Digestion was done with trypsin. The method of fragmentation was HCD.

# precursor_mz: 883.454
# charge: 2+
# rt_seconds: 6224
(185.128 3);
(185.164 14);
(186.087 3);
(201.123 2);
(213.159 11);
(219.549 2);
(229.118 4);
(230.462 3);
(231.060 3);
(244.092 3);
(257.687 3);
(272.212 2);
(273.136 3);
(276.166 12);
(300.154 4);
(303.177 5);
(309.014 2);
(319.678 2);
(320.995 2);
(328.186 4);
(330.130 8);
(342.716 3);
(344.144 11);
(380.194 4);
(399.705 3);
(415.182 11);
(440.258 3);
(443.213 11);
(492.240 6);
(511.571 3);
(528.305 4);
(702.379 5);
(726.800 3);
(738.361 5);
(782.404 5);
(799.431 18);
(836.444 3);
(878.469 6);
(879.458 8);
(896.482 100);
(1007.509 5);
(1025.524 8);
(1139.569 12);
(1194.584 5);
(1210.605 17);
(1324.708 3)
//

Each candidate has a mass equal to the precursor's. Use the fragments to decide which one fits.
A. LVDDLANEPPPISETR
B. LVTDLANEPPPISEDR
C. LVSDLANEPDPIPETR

Answer A: LVDDLANEPPPISETR. Matched b and y ion counts: 11 for A, 1 for B and 3 for C.

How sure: near certain, 99%
Fragment assignments: {"int(LA)": 185.128, "a2": 185.164, "int(AN)": 186.087, "int(IS)": 201.123, "b2": 213.159, "int(DL)": 229.118, "int(DD)": 231.060, "int(NE)": 244.092, "y2": 276.166, "int(DLA)": 300.154, "b3": 328.186, "int(VDD)": 330.130, "int(DDL)": 344.144, "int(DDLA)": 415.182, "b4": 443.213, "y4": 492.240, "y6": 702.379, "y7-NH3": 782.404, "y7": 799.431, "y8-H2O": 878.469, "y8-NH3": 879.458, "y8": 896.482, "y9-H2O": 1007.509, "y9": 1025.524, "y10": 1139.569, "y11": 1210.605}